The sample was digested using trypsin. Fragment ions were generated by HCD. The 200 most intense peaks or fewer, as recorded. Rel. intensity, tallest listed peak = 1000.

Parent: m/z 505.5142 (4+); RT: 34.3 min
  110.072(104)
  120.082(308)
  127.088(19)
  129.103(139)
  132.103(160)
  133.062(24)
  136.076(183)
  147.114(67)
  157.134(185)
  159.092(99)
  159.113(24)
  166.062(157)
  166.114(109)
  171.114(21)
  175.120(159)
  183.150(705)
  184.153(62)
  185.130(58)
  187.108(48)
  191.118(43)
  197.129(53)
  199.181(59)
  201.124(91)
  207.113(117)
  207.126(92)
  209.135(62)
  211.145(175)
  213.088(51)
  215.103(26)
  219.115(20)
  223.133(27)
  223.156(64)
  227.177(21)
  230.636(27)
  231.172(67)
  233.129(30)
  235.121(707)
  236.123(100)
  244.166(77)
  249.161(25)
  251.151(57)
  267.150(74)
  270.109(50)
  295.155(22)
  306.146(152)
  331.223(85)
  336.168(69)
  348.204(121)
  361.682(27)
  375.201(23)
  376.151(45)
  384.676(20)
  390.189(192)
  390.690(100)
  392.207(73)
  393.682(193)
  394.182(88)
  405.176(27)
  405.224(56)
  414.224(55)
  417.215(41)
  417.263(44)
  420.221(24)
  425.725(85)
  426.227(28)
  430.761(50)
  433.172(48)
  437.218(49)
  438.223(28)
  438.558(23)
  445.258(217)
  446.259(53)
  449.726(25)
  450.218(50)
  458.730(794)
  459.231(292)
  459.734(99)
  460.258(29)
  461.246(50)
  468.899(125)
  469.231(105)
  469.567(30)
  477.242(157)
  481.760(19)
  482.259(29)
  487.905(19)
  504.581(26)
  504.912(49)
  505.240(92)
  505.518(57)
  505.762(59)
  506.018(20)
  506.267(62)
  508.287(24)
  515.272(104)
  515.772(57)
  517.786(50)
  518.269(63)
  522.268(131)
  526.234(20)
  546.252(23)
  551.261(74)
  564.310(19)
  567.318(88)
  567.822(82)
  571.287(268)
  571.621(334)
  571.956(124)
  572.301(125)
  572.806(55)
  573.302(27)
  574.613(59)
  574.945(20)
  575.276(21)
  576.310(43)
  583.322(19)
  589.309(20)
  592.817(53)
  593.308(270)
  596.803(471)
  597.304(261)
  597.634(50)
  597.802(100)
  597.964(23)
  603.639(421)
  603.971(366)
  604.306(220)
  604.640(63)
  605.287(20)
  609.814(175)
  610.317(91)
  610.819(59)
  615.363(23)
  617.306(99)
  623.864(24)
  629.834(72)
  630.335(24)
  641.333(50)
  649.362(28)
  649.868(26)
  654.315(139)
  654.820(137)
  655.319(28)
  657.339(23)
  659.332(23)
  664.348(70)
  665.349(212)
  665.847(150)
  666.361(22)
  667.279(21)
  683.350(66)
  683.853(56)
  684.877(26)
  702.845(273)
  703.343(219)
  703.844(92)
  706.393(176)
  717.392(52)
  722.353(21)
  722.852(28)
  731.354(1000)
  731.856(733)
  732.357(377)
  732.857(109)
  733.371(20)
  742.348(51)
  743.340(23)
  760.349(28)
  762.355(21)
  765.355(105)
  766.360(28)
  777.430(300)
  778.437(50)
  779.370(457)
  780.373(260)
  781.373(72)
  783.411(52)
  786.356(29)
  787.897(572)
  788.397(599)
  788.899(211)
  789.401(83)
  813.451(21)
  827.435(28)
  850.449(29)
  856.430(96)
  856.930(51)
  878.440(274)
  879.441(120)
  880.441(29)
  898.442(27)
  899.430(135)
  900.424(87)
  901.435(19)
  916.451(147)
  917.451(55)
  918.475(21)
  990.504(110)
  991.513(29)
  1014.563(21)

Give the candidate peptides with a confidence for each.
PIPHIGPDYIPTEEERR (high)

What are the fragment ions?
110.072 = immonium H | 136.076 = immonium Y | 166.114 = y2^2+ | 171.114 = internal-IG | 175.120 = y1 | 183.150 = a2 | 184.153 = a2 isotope | 207.126 = internal-PH-CO | 211.145 = b2 | 213.088 = internal-PD | 223.133 = b4^2+ | 223.156 = internal-HI-CO | 230.636 = y3^2+ | 235.121 = internal-PH | 236.123 = internal-PH isotope | 251.151 = internal-HI | 270.109 = internal-GPD | 295.155 = y4^2+ | 331.223 = y2 | 348.204 = internal-IPH | 376.151 = internal-PDY | 405.224 = b8-H2O^2+ | 414.224 = b8^2+ | 417.263 = a4 | 433.172 = internal-GPDY | 445.258 = b4 | 446.259 = b4 isotope | 449.726 = y7-H2O^2+ | 450.218 = y7-NH3^2+ | 458.730 = y7^2+ | 459.231 = y7^2+ isotope | 459.734 = y7^2+ 2nd isotope | 468.899 = y11^3+ | 469.231 = y11^3+ isotope | 469.567 = y11^3+ 2nd isotope | 487.905 = y12^3+ | 505.518 = precursor^4+ | 515.272 = y8^2+ | 515.772 = y8^2+ isotope | 571.287 = y14^3+ | 571.621 = y14^3+ isotope | 571.956 = y14^3+ 2nd isotope | 589.309 = y4 | 596.803 = y9^2+ | 597.304 = y9^2+ isotope | 597.802 = y9^2+ 2nd isotope | 603.639 = y15^3+ | 603.971 = y15^3+ isotope | 604.306 = y15^3+ 2nd isotope | 604.640 = y15^3+ 3rd isotope | 615.363 = b6 | 617.306 = internal-PHIGPD | 641.333 = y16^3+ | 654.315 = y10^2+ | 654.820 = y10^2+ isotope | 655.319 = y10^2+ 2nd isotope | 702.845 = y11^2+ | 703.343 = y11^2+ isotope | 703.844 = y11^2+ 2nd isotope | 722.353 = y12-H2O^2+ | 722.852 = y12-H2O^2+ isotope | 731.354 = y12^2+ | 731.856 = y12^2+ isotope | 732.357 = y12^2+ 2nd isotope | 732.857 = y12^2+ 3rd isotope | 787.897 = y13^2+ | 788.397 = y13^2+ isotope | 788.899 = y13^2+ 2nd isotope | 789.401 = y13^2+ 3rd isotope | 856.430 = y14^2+ | 856.930 = y14^2+ isotope | 898.442 = y7-H2O | 899.430 = y7-NH3 | 916.451 = y7 | 917.451 = y7 isotope | 990.504 = b9 | 991.513 = b9 isotope

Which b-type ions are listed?
b2, b4, b6, b8 and b9.

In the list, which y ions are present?
y1, y2, y3, y4, y7, y8, y9, y10, y11, y12, y13, y14, y15 and y16.

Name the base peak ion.
m/z 731.354, ion y12^2+, the last 12 residues (GPDYIPTEEERR), charge 2+.

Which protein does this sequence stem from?
OCIA domain-containing protein 1 (OCIAD1, Q9NX40), residues 17 to 33.